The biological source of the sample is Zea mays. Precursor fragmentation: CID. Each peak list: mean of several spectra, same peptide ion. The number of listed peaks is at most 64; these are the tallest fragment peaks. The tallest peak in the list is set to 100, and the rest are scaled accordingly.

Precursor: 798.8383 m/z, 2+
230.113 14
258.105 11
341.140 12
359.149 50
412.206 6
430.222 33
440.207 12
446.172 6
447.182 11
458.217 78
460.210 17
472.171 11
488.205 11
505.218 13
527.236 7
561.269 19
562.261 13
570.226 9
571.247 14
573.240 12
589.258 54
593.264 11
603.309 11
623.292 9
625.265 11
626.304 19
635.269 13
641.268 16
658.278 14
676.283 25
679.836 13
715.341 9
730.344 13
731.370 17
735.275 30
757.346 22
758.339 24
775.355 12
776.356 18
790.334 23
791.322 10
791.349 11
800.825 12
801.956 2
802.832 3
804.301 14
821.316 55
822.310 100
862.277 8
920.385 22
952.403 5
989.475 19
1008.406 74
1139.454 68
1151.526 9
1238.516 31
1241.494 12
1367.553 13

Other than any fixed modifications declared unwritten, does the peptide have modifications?
Yes, the peptide bears deamidation on N10.

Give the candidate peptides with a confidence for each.
* TGAEVMSVSN(+0.98)DDENK, probability 85%
* TGAEVMSVSNDDEN(+0.98)K, probability 10%
These differ only in where the modification sits.

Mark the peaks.
505.218 (y4) | 735.275 (y6) | 822.310 (y7) | 1008.406 (y9) | 1139.454 (y10) | 570.226 (y10^2+) | 1238.516 (y11) | 1367.553 (y12) | 230.113 (b3) | 359.149 (b4) | 458.217 (b5) | 589.258 (b6) | 676.283 (b7) | 775.355 (b8) | 488.205 (y4-NH3) | 804.301 (y7-H2O) | 341.140 (b4-H2O) | 440.207 (b5-H2O) | 571.247 (b6-H2O) | 658.278 (b7-H2O) | 757.346 (b8-H2O) | 430.222 (a5) | 561.269 (a6) | 790.334 (p-NH3^2+) | 258.105 (internal GAE) | 447.182 (internal EVMS)

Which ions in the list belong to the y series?
y4, y6, y7, y9, y10, y11 and y12.

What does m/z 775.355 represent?
At m/z 775.355 the ion is b8, which denotes the first 8 residues (TGAEVMSV), charge 1+.